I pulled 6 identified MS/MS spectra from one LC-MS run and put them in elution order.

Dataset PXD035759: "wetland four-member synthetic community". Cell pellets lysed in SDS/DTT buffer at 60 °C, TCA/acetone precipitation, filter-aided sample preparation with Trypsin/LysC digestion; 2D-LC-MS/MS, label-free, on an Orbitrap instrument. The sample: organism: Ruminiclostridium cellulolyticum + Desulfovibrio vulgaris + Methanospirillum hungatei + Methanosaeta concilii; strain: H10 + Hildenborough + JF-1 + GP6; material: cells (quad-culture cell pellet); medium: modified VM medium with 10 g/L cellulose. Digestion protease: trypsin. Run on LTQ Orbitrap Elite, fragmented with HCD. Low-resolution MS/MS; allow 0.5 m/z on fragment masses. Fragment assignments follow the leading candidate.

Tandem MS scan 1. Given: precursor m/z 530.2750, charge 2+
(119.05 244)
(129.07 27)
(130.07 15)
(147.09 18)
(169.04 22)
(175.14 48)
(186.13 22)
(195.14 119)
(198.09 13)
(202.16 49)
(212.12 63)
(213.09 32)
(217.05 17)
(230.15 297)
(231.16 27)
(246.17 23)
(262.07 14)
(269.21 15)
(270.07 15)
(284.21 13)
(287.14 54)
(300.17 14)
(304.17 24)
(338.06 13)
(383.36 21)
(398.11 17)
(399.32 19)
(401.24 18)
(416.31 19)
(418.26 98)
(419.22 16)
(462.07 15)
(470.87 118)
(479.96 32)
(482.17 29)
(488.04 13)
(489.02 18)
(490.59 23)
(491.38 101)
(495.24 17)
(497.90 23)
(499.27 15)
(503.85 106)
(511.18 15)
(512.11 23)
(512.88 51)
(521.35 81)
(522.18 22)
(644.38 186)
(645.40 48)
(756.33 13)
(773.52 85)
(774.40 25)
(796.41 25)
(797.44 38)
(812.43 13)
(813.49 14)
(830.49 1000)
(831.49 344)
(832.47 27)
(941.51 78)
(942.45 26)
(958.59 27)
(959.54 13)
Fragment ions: 830.49 is y(7), 831.49 is y(7) 13C, 230.15 is b(2), 644.38 is y(5), 470.87 is y(8)-H2O²⁺, 418.26 is y(3), 773.52 is y(6), 521.35 is parent-H2O²⁺, 941.51 is y(8)-NH3, 212.12 is b(2)-H2O, 202.16 is a(2), 645.40 is y(5) 13C, 175.14 is y(1), 479.96 is y(8)²⁺, 958.59 is y(8), 942.45 is y(8)-NH3 13C, 774.40 is y(6) 13C, 304.17 is y(2), 419.22 is y(3) 13C, 959.54 is y(8) 13C
Rank 1: TQGELLNER - secure
PTMs: none
Chemical formula: C43H74N14O17
Backbone bonds with an ion: 7 of 8
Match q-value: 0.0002
Precursor neutral mass: 1058.535 Da

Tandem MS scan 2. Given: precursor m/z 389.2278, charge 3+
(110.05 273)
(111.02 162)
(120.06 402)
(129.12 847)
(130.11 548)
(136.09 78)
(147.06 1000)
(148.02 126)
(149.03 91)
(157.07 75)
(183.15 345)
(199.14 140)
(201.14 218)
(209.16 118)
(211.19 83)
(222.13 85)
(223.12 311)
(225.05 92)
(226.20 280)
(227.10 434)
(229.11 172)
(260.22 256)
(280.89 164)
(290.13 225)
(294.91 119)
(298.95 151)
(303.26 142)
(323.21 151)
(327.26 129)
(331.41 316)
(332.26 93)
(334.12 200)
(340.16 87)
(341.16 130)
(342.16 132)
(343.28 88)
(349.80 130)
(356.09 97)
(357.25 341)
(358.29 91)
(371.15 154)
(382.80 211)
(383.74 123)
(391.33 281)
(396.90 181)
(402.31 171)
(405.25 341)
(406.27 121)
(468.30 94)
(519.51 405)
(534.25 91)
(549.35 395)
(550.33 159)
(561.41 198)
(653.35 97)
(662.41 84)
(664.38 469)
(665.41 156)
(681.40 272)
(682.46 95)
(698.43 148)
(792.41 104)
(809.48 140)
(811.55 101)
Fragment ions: 147.06 is y(1), 129.12 is y(1)-H2O, 519.51 is y(9)²⁺, 120.06 is imm(F), 357.25 is y(3), 405.25 is b(7)²⁺, 226.20 is b(2), 110.05 is imm(H), 260.22 is y(2), 561.41 is y(5), 698.43 is y(6), 303.26 is b(5)²⁺, 809.48 is b(7), 349.80 is y(6)²⁺, 327.26 is a(3), 209.16 is b(2)-NH3, 811.55 is y(7), 468.30 is b(4), 358.29 is y(3) 13C, 662.41 is b(6)
Rank 1: KPEIHGFPIK - secure
PTMs: none
Chemical formula: C56H88N14O13
Backbone bonds with an ion: 9 of 9
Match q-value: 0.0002
Precursor neutral mass: 1164.662 Da

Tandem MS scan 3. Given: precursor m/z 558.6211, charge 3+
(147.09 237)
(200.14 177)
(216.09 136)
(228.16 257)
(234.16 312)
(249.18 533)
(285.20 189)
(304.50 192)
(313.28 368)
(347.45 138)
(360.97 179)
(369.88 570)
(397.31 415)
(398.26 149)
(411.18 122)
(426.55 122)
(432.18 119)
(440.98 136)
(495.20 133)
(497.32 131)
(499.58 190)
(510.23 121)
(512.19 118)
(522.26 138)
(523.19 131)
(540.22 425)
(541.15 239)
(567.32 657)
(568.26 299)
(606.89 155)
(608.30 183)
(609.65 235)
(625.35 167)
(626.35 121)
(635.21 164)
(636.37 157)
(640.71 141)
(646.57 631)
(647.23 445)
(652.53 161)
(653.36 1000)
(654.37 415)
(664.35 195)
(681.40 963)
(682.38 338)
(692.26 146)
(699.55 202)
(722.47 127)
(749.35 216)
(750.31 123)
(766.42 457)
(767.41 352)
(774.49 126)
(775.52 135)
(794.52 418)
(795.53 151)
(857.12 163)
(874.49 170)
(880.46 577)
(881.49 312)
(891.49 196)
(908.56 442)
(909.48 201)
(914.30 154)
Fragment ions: 653.36 is b(6), 681.40 is y(6), 567.32 is y(5), 880.46 is b(8), 766.42 is b(7), 908.56 is y(8), 540.22 is b(5), 794.52 is y(7), 654.37 is b(6) 13C, 397.31 is y(3), 682.38 is y(6) 13C, 234.16 is y(2), 881.49 is b(8) 13C, 568.26 is y(5) 13C, 147.09 is y(1), 909.48 is y(8) 13C, 891.49 is y(8)-NH3, 664.35 is y(6)-NH3, 625.35 is a(6), 795.53 is y(7) 13C, 398.26 is y(3) 13C, 522.26 is b(5)-H2O, 440.98 is b(8)²⁺, 497.32 is b(9)²⁺, 411.18 is b(4), 510.23 is y(4)
Rank 1: GTHDELLNLNGLYSK - secure
PTMs: none
Chemical formula: C73H116N20O25
Backbone bonds with an ion: 11 of 14
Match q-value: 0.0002
Precursor neutral mass: 1672.841 Da

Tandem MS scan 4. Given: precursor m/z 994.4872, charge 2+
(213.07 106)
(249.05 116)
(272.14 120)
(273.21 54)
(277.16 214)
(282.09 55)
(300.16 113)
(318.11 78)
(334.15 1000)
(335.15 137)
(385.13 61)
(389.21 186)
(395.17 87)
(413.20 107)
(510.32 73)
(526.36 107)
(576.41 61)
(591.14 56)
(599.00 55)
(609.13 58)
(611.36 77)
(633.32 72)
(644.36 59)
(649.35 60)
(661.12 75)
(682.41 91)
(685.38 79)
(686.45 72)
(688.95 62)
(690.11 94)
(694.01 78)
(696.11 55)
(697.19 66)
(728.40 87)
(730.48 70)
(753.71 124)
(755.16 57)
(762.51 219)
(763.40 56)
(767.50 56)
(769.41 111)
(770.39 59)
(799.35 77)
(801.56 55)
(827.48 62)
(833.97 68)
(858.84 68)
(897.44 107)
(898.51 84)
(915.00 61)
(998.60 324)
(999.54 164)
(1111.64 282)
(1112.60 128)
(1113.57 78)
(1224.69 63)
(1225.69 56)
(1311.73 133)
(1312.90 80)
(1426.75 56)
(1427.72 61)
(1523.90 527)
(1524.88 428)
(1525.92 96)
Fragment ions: 334.15 is b(3), 1523.90 is y(14), 1524.88 is y(14) 13C, 998.60 is y(9), 1111.64 is y(10), 762.51 is y(14)²⁺, 277.16 is b(2), 999.54 is y(9) 13C, 1311.73 is y(12), 1112.60 is y(10) 13C, 249.05 is a(2), 769.41 is y(7), 897.44 is y(8), 682.41 is y(6), 1312.90 is y(12) 13C, 611.36 is y(5), 510.32 is y(4), 1224.69 is y(11), 1427.72 is y(13) 13C, 649.35 is a(6), 770.39 is y(7) 13C, 1225.69 is y(11) 13C, 1426.75 is y(13)
Rank 1: FEGMPDSIITQSATTYVK - secure
PTMs: none
Chemical formula: C88H138N20O30S
Backbone bonds with an ion: 13 of 17
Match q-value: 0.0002
Precursor neutral mass: 1986.960 Da

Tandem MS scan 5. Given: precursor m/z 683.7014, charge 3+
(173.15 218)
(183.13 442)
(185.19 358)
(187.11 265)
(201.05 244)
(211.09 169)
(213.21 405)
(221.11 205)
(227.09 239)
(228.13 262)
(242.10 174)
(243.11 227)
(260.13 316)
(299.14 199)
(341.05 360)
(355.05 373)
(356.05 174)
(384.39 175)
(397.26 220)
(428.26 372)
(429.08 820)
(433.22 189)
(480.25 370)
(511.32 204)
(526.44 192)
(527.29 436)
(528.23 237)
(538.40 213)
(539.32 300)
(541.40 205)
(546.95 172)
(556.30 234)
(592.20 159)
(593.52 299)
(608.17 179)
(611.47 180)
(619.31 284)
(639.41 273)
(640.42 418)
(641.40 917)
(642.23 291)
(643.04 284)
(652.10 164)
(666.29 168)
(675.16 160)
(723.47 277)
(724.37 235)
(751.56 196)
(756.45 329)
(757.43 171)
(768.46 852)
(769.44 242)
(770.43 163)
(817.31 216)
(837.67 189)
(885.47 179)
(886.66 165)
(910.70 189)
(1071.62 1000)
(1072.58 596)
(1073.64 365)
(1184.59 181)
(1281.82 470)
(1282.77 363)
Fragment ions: 1071.62 is y(9), 641.40 is y(11)²⁺, 768.46 is b(7), 1072.58 is y(9) 13C, 1281.82 is y(11), 527.29 is b(5), 640.42 is b(6), 213.21 is b(2), 480.25 is y(4), 1282.77 is y(11) 13C, 185.19 is a(2), 756.45 is y(6), 260.13 is y(2), 769.44 is b(7) 13C, 1184.59 is y(10), 885.47 is y(7), 757.43 is y(6) 13C
Rank 1: IVQEGLQPLGEEYIGYLK - secure
PTMs: none
Chemical formula: C95H149N21O29
Backbone bonds with an ion: 10 of 17
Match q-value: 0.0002
Precursor neutral mass: 2048.082 Da

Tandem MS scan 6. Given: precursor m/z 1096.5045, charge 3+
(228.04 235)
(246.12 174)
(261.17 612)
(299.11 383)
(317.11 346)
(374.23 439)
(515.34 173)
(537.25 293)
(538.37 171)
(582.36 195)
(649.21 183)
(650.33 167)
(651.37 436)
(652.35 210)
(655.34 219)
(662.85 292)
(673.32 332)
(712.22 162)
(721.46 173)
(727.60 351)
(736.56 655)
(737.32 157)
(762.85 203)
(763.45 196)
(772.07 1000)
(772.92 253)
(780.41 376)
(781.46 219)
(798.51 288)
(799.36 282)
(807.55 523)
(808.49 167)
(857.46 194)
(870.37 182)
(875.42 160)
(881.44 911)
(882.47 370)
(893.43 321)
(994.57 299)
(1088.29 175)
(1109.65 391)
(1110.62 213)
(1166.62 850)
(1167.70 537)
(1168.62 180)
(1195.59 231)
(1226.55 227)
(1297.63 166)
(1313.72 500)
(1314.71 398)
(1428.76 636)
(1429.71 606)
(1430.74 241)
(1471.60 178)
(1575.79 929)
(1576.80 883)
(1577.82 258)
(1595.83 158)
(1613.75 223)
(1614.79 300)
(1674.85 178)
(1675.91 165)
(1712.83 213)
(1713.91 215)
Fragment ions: 772.07 is b(17)²⁺, 1575.79 is y(13), 881.44 is y(7), 1576.80 is y(13) 13C, 1166.62 is y(10), 736.56 is b(16)²⁺, 1428.76 is y(12), 261.17 is y(2), 1429.71 is y(12) 13C, 1167.70 is y(10) 13C, 807.55 is b(18)²⁺, 1313.72 is y(11), 374.23 is y(3), 651.37 is y(5), 1314.71 is y(11) 13C, 1109.65 is y(9), 299.11 is b(4)-H2O, 780.41 is y(6), 882.47 is y(7) 13C, 727.60 is b(16)-H2O²⁺, 317.11 is b(4), 673.32 is b(8), 893.43 is b(10), 994.57 is y(8), 537.25 is y(4), 798.51 is b(18)-H2O²⁺, 228.04 is b(3)-H2O, 1195.59 is b(14), 1613.75 is b(18), 781.46 is y(6) 13C, 655.34 is b(8)-H2O, 1713.91 is b(19) 13C, 1712.83 is b(19), 1110.62 is y(9) 13C, 652.35 is y(5) 13C, 762.85 is b(17)-H2O²⁺, 1471.60 is b(16), 1674.85 is y(14), 246.12 is b(3), 515.34 is b(6), 1675.91 is y(14) 13C, 875.42 is b(10)-H2O
Rank 1: SGTAPTSAGYGSGTFEAAVFDFGDITENYINK - secure
PTMs: none
Chemical formula: C146H211N35O52
Backbone bonds with an ion: 21 of 31
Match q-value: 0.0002
Precursor neutral mass: 3286.492 Da